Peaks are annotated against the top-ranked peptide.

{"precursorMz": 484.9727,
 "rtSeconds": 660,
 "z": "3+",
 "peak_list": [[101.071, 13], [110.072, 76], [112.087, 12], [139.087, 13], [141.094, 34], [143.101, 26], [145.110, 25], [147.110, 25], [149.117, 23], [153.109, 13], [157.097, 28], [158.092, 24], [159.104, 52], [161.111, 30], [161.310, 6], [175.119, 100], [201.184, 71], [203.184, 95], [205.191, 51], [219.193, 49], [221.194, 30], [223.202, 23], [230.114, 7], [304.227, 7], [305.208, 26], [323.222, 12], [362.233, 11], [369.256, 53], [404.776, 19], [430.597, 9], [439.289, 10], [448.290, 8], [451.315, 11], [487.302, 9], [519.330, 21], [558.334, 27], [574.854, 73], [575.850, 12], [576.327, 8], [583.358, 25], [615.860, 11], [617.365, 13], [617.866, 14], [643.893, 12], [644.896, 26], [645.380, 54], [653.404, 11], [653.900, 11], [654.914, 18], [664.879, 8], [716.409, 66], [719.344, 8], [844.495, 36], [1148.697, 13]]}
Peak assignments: 101.071 (imm. Q); 112.087 (imm. R-NH3); 158.092 (y1-NH3); 175.119 (y1); 230.114 (int. ASA); 369.256 (b1++); 404.776 (b2++); 439.289 (b3-H2O++); 448.290 (b3++); 487.302 (y4); 519.330 (b5++); 558.334 (y5); 574.854 (b6-NH3++); 583.358 (b6++); 645.380 (y6); 716.409 (y7); 1148.697 (b6-NH3)
Likeliest peptide: [iTRAQ8plex]-K[iTRAQ8plex]ASAAQLR
Probability correct: 0.99
PTMs: an iTRAQ 8-plex tag on the N-terminus and an iTRAQ 8-plex tag on K1
Error: -4.9 ppm
Bond coverage: 7 of 7
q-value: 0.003
Residues whose order the peaks leave open: none

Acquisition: The digestion used trypsin. Instrument of acquisition: Q Exactive.